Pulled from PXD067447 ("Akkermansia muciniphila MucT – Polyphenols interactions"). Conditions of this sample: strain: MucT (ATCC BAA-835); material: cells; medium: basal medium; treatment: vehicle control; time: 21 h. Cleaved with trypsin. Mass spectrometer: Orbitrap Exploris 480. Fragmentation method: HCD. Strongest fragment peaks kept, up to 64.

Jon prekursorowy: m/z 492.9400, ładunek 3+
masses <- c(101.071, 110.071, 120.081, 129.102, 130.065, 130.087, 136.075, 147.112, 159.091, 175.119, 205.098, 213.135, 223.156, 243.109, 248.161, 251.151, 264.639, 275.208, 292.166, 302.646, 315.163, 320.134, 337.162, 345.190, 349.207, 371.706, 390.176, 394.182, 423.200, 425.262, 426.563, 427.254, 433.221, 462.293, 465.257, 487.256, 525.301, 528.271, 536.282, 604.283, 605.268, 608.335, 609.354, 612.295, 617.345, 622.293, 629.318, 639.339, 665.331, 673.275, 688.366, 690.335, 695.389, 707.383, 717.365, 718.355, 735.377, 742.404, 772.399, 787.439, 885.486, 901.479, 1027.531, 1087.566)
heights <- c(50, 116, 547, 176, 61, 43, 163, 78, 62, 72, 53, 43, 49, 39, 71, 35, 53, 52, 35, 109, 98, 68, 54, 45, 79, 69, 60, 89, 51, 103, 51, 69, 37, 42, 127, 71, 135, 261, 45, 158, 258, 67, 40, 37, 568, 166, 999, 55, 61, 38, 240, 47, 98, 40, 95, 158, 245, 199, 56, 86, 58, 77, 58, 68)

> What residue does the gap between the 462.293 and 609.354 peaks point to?
The interval measures 147.061 and matches phenylalanine (F), residue mass 147.068.

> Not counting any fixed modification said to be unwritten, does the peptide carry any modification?
No, there is none to report.

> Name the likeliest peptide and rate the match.
SGVPREELFLTTK
How sure: 0.99
Other contenders: none close

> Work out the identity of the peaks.
- 120.081: immonium F
- 129.102: y1-H2O
- 130.087: y1-NH3
- 147.112: y1
- 248.161: y2
- 349.207: y3
- 462.293: y4
- 608.335: y10-H2O^2
- 609.354: y5
- 617.345: y10^2
- 695.389: y12^2
- 772.399: int. PREELF
Another precursor seems to contribute: QAHIGDIITCHIR [z=3] - y1 175.119, b3 337.162, y3 425.262, y4 528.271, b6 622.293, y5 629.318, b7 735.377, y6 742.404, y9 1027.531